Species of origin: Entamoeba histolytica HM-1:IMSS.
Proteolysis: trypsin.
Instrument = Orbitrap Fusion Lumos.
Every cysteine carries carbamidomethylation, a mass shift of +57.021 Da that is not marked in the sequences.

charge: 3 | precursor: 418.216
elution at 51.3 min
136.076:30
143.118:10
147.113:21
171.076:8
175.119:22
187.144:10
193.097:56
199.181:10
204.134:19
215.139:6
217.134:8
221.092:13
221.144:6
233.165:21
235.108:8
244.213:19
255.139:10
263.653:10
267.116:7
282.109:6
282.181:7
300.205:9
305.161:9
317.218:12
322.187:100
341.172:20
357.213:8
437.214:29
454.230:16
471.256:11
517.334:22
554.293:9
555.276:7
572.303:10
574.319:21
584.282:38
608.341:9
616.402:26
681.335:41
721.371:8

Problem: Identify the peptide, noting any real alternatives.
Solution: KVENTPFDFR, 99%

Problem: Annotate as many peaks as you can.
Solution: 175.119 [y1]; 322.187 [y2]; 437.214 [y3]; 584.282 [y4]; 681.335 [y5]; 341.172 [y5^2]; 357.213 [b3]; 471.256 [b4]; 572.303 [b5]; 305.161 [y2-NH3]; 454.230 [b4-NH3]; 554.293 [b5-H2O]; 555.276 [b5-NH3]

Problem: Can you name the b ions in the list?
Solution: b3, b4 and b5.